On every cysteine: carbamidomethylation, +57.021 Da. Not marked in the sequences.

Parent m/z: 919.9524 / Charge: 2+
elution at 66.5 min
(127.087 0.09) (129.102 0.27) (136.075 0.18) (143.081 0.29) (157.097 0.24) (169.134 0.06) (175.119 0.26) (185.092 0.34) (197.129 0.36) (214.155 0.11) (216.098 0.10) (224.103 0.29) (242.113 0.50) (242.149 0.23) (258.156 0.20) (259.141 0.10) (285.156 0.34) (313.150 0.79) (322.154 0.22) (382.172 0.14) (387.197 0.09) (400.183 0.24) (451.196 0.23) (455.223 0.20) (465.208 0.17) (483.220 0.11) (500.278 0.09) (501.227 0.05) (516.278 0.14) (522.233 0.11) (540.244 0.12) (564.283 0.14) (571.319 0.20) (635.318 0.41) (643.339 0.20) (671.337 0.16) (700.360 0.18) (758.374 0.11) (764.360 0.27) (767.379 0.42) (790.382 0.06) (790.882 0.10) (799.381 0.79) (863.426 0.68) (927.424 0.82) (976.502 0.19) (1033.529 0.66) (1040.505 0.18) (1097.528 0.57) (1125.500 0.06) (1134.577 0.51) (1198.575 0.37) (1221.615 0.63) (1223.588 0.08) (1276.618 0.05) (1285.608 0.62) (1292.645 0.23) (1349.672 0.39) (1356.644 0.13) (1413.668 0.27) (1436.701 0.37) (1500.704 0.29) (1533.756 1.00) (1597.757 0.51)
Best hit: AAVPSGASTGIYEALEM(+15.99)R (0.99)
Modified residues: oxidation on M17; Calculated mass: 1837.8880 Da; Error: +1.2 ppm; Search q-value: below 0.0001; Observed mass: 1837.890 Da
Marked peaks: {"175.119": "y1+", "322.154": "y2+", "451.196": "y3+", "564.283": "y4+", "635.318": "y5+", "764.360": "y6+", "927.424": "y7+", "1040.505": "y8+", "1097.528": "y9+", "1198.575": "y10+", "1285.608": "y11+", "1356.644": "y12+", "1413.668": "y13+", "1500.704": "y14+", "1597.757": "y15+", "143.081": "b2+", "242.149": "b3+", "258.156": "y2-CH4SO+", "387.197": "y3-CH4SO+", "571.319": "y5-CH4SO+", "700.360": "y6-CH4SO+", "863.426": "y7-CH4SO+", "1033.529": "y9-CH4SO+", "1134.577": "y10-CH4SO+", "1221.615": "y11-CH4SO+", "1292.645": "y12-CH4SO+", "1349.672": "y13-CH4SO+", "1436.701": "y14-CH4SO+", "1533.756": "y15-CH4SO+", "214.155": "a3+", "216.098": "internal SGA", "224.103": "internal PSG-H2O", "242.113": "internal PSG", "313.150": "internal PSGA", "400.183": "internal PSGAS", "501.227": "internal PSGAST", "136.075": "Imm-Y"}

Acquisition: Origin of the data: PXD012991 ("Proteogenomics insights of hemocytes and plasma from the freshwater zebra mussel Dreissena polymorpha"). This sample is of Dreissena polymorpha origin. Digestion enzyme: trypsin. The peptides were measured on Q Exactive.